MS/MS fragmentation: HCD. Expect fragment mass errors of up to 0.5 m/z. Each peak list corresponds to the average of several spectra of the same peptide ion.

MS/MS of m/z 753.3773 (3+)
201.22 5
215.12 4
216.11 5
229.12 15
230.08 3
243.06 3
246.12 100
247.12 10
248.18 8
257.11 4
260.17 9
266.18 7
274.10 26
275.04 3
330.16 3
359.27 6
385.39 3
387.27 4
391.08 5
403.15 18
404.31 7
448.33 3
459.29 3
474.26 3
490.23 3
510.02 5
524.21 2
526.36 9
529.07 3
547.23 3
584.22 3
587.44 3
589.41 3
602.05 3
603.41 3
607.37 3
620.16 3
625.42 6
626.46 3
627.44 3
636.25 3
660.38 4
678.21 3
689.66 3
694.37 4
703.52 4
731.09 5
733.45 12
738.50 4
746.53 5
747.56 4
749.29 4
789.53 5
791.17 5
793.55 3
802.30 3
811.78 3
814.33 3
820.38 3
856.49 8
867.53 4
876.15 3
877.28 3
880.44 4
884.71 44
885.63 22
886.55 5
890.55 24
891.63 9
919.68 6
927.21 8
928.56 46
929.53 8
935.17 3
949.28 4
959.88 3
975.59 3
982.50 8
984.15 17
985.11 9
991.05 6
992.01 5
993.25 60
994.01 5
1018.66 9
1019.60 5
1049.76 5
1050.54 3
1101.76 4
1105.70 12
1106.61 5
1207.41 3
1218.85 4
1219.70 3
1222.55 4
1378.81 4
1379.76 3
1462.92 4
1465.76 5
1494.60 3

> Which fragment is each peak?
ion	m/z
a2	246.12
y2	260.17
b2	274.10
y3	359.27
b3	403.15
b3 iso1	404.31
y4	474.26
b4	490.23
b5	547.23
b6	678.21
y6	694.37
b13²⁺ or y13²⁺	733.45
y7	793.55
y15²⁺	856.49
b8	880.44
y16²⁺	884.71
y8	890.55
y8 iso1	891.63
y17²⁺	928.56
y18-H2O²⁺	984.15
y18²⁺	993.25
y9	1018.66
y9 iso1	1019.60
y10	1105.70
y10 iso1	1106.61
y11	1218.85
y11 iso1	1219.70
y12	1378.81
y12 iso1	1379.76

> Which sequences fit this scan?
  C[+57.0215]LESGMDSC[+57.0215]LSKPVTL[+6.0201]DVIK [secure]